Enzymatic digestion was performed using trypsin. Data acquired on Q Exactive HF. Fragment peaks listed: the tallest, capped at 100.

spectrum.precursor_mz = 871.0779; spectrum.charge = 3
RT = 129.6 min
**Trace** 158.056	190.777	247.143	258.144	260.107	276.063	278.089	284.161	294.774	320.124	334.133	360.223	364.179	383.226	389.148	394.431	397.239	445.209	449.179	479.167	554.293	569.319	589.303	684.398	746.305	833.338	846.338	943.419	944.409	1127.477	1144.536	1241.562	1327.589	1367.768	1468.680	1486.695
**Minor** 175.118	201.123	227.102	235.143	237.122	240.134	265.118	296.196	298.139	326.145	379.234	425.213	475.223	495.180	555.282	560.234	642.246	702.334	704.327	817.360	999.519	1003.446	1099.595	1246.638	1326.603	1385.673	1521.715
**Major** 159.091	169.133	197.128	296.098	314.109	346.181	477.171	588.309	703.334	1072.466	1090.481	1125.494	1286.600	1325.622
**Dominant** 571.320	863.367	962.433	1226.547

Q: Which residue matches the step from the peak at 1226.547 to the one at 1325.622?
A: The distance between the peaks is 99.075, which fits the residue mass of valine (V), 99.068.

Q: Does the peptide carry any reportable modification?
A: Yes, as follows: carbamidomethylation on C16.

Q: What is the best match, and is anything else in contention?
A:
- KEPEAFDWSPVVTYVC(+57.02)DLEGNR [99%]

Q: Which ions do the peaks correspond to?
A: [(175.12, "y1"), (346.18, "y3"), (475.22, "y4"), (588.31, "y5"), (703.33, "y6"), (863.37, "y7"), (962.43, "y8"), (1125.49, "y9"), (1226.55, "y10"), (1325.62, "y11"), (1521.72, "y13"), (258.14, "b2"), (555.28, "b5"), (702.33, "b6"), (817.36, "b7"), (1003.45, "b8"), (1090.48, "b9"), (1286.60, "b11"), (1385.67, "b12"), (1486.70, "b13"), (846.34, "y7-NH3"), (944.41, "y8-H2O"), (704.33, "y12-NH3++"), (240.13, "b2-H2O"), (1072.47, "b9-H2O"), (169.13, "internal PV-CO"), (197.13, "internal PV"), (201.12, "internal VT"), (227.10, "internal EP"), (237.12, "internal TY-CO"), (260.11, "internal VC(+57.02)"), (265.12, "internal TY"), (276.06, "internal C(+57.02)D"), (284.16, "internal SPV"), (296.20, "internal PVV"), (298.14, "internal PEA"), (383.23, "internal SPVV"), (389.15, "internal C(+57.02)DL"), (397.24, "internal PVVT"), (445.21, "internal PEAF"), (449.18, "internal FDW"), (560.23, "internal PEAFD"), (159.09, "imm W")]

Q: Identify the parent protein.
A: Nicotinamide N-methyltransferase (NNMT, P40261), residues 100 to 121.

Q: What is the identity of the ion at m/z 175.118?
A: Assignment for m/z 175.118: y1, i.e. the last residue (R), charge 1+.